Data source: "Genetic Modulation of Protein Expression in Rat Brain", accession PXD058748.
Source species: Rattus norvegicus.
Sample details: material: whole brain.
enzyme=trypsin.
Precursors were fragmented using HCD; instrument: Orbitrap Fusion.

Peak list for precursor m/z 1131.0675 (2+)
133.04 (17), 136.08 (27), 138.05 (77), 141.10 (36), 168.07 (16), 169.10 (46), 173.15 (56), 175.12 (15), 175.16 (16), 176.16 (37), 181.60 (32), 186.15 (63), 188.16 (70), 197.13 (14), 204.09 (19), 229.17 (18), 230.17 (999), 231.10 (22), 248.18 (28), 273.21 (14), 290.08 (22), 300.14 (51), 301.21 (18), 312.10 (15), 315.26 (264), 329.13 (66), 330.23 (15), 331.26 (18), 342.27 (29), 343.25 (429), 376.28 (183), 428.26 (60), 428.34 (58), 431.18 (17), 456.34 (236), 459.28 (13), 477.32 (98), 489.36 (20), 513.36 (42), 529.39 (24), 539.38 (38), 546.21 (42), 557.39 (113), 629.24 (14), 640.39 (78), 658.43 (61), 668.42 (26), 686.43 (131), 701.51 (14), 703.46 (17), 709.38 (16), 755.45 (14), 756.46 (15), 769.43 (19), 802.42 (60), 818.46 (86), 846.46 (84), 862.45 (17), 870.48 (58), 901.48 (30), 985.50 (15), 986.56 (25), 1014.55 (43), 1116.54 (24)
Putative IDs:
* (+229.16)-LLTEC(+57.02)PAMMDTEYTK(+229.16) (confidence 0.99)
Elemental formula: C92[13C]8H163N19[15N]2O31S3
Monoisotopic mass: 2260.1195 Da
Mass error: +0.4 ppm
Intensity explained: 79%
Backbone bonds with an ion: 13 of 14
Protein: Exportin-2 (Cse1l, A0ABK0L107)
Residues: 849-863
Taxon: Rattus norvegicus
Measured neutral mass: 2260.120 Da
Assigned peaks:
| m/z | ion |
|---|---|
| 133.04 | C(cam) immonium |
| 136.08 | Y immonium |
| 141.10 | internal PA-28 |
| 169.10 | internal PA |
| 230.17 | cleaved tag |
| 231.10 | internal TE |
| 290.08 | internal EC(+57.02) |
| 300.14 | internal PAM |
| 315.26 | a1 |
| 329.13 | internal C(+57.02)PA |
| 343.25 | b1 |
| 376.28 | y1 |
| 428.34 | a2 |
| 431.18 | internal PAMM |
| 456.34 | b2 |
| 477.32 | y2 |
| 529.39 | a3 |
| 539.38 | b3-18 |
| 546.21 | internal PAMMD |
| 557.39 | b3 |
| 640.39 | y3 |
| 658.43 | a4 |
| 668.42 | b4-18 |
| 686.43 | b4 |
| 769.43 | y4 |
| 818.46 | a5 |
| 846.46 | b5 |
| 870.48 | y5 |
| 985.50 | y6 |
| 986.56 | a7 |
| 1014.55 | b7 |
| 1116.54 | y7 |